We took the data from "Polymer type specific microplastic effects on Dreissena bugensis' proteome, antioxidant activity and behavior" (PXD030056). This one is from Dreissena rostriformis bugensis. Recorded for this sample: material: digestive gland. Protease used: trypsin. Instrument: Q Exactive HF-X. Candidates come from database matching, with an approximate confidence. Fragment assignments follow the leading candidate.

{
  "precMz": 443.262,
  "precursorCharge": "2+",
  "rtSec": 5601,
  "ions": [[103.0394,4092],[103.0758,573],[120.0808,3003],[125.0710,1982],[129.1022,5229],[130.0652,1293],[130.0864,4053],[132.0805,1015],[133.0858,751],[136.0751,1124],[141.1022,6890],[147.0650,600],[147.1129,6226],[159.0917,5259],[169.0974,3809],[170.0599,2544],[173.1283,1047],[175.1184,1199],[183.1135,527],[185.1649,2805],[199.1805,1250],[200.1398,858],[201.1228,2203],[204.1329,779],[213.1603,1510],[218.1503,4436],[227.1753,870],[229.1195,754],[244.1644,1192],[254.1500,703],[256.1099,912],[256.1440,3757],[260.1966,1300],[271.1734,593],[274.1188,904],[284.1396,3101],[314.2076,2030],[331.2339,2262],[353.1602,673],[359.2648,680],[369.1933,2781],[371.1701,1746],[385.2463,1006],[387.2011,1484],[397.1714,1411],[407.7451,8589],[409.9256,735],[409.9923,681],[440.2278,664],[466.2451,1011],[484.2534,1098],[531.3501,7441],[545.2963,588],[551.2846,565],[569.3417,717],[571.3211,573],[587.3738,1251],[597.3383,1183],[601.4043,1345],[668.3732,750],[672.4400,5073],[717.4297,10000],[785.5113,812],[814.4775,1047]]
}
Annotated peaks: 147.1129 = y1; 218.1503 = y2; 331.2339 = y3; 531.3501 = y5; 717.4297 = y6; 814.4775 = y7; 407.7451 = y7^2; 169.0974 = b2; 668.3732 = b6; 129.1022 = y1-H2O; 130.0864 = y1-NH3; 200.1398 = y2-H2O; 201.1228 = y2-NH3; 314.2076 = y3-NH3; 141.1022 = a2; 199.1805 = int LL-CO; 227.1753 = int LL; 256.1099 = int WS-H2O; 256.1440 = int PW-CO; 274.1188 = int WS; 284.1396 = int PW; 353.1602 = int PWS-H2O; 369.1933 = int WSL-H2O; 371.1701 = int PWS; 385.2463 = int SLLA; 387.2011 = int WSL; 484.2534 = int PWSL; 597.3383 = int PWSLL; 159.0917 = imm. W
Peptide matches: {"APWSLLAK": "very strong"}
Share of listed intensity explained: 67%
Bond coverage: 6 of 7
Observed mass: 884.509 Da